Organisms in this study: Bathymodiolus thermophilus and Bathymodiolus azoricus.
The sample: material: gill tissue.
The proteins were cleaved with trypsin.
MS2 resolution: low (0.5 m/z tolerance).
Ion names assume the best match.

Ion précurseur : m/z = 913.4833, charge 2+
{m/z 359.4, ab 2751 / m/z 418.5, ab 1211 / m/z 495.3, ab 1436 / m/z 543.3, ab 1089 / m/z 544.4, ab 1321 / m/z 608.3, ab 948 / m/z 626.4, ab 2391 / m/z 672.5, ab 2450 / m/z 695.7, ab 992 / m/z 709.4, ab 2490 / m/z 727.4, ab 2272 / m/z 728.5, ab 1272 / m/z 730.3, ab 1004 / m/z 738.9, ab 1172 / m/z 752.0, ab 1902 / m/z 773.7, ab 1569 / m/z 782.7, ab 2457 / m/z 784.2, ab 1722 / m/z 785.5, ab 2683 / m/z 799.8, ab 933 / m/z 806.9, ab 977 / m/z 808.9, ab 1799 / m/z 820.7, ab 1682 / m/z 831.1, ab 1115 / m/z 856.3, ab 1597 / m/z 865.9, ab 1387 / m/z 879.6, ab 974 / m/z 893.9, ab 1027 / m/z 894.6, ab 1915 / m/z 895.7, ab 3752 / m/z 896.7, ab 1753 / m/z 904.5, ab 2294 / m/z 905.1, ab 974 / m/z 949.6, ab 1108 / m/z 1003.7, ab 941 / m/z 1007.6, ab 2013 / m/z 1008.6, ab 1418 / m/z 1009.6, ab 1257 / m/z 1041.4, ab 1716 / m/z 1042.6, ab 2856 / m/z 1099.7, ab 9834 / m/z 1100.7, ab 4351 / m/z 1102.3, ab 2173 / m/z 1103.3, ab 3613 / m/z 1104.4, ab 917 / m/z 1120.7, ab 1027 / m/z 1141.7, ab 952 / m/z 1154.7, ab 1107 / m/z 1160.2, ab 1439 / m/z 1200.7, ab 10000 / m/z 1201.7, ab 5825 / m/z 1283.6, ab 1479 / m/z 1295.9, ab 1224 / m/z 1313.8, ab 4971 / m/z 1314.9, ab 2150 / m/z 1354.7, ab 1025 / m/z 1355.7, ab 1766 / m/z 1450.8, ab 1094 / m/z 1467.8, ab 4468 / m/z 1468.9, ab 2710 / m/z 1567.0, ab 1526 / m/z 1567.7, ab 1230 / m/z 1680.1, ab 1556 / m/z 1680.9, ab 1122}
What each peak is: 359.4 = y3 +VIK | 543.3 = y5 +AI | 672.5 = y6 +E | 785.5 = y7 +I | 1042.6 = y9 +QE | 1099.7 = y10 +G | 1200.7 = y11 +T | 1313.8 = y12 +L | 782.7 = y14²⁺ +SY | 856.3 = y15²⁺ +F | 626.4 = b5 | 727.4 = b6 +T | 1041.4 = b9 +GQE | 1154.7 = b10 +I | 1283.6 = b11 +E | 1354.7 = b12 +A | 1467.8 = b13 +I | 495.3 = b4-H2O | 608.3 = b5-H2O | 709.4 = b6-H2O | 904.5 = prec-H2O²⁺ | 728.5 = b6+i | 1100.7 = y10+i | 1201.7 = y11+i | 1314.9 = y12+i | 1468.9 = b13+i
Candidate: DFSYLTGQEIEAIVIK
Estimated probability: 99%
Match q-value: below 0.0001; Residues the ladder does not order: S3-Y4, Q8-E9, V14-K16